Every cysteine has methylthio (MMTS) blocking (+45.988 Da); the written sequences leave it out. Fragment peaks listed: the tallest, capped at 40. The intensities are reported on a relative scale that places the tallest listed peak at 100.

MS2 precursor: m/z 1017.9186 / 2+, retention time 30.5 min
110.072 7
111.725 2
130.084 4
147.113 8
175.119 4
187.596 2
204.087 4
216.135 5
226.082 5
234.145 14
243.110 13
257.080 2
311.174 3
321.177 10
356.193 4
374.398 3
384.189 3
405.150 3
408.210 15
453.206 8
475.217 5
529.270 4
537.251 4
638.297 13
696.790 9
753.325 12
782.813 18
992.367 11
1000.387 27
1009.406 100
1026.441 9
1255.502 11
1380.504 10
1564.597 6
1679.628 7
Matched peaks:
y1 +K 147.11
y2 +S 234.15
y3 +S 321.18
y4 +S 408.21
y5 +E 537.25
y6 +T 638.30
y7 +D 753.33
y10 +AAM 1026.44
y12 +ND 1255.50
y13++ +H 696.79
y15++ +GD 782.81
y16 +D 1679.63
b2 +QN 243.11
b3 +I 356.19
b9 1009.41
y1-NH3 130.08
y2-H2O 216.14
b2-NH3 226.08
b4-H2O 453.21
b9-NH3 992.37
b13-NH3 1380.50
immonium H 110.07
Best hit: QNIDGDHNDAAMDTESSSK, probability 0.99
Mass error: -0.3 ppm
Cleavages seen: 13 of 18
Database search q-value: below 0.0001
Measured neutral mass: 2033.823 Da
Stretches of unproven order: Q1-N2, G5-D6, N8-D9, A10-M12

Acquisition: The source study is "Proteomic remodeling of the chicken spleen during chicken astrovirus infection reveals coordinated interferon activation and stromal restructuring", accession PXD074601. Biological source: Gallus gallus. The study asks how chicken astrovirus infection, linked to white chick syndrome, changes the spleen proteome. Twenty-one-day-old specific-pathogen-free White Leghorn chickens were orally infected with the virus or given PBS, and spleens taken 4 days later were compared by label-free quantitative proteomics and integrated with earlier RNA-seq data. Conditions of this sample: strain: specific-pathogen-free White Leghorn; material: spleen; time: 4 days post-infection. enzyme=trypsin. The instrument in this experiment was Q Exactive.